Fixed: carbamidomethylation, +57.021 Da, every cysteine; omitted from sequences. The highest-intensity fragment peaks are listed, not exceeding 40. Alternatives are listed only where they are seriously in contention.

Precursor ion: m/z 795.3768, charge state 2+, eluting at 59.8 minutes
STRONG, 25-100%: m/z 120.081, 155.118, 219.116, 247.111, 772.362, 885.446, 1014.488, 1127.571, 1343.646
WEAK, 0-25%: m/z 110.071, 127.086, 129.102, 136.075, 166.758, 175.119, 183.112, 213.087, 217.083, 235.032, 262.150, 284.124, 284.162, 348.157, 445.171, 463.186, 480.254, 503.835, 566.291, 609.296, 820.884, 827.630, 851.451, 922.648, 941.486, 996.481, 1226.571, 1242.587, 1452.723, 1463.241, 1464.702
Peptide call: M[Oxidation]VTDLELYEAFSR (confidence 99%)
Modified residues: oxidation on M1; Theoretical neutral mass: 1588.7443 Da; Precursor mass error: -3.3 ppm; Share of listed intensity explained: 75%; Backbone bonds with an ion: 10 of 12; Order not shown by the fragments: M1-V2, A10-F11
Labelled peaks: 120.081 [imm. F], 136.075 [imm. Y], 175.119 [y_1], 183.112 [b_2-CH4SO], 217.083 [int. TD], 219.116 [a_2], 247.111 [b_2], 262.150 [y_2], 284.162 [b_3-CH4SO], 348.157 [b_3], 445.171 [b_4-H2O], 463.186 [b_4], 480.254 [y_4], 609.296 [y_5], 772.362 [y_6], 885.446 [y_7], 996.481 [y_8-H2O], 1014.488 [y_8], 1127.571 [y_9], 1242.587 [y_10], 1343.646 [y_11]

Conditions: The biological source of the sample is Homo sapiens. The sample: clinical group: histologically normal; time: adult; material: liver; extract: basic reversed-phase peptide fractionation; method: basic reversed-phase fractionation, LTQ Orbitrap Velos; fraction: 21. Precursors were fragmented using HCD.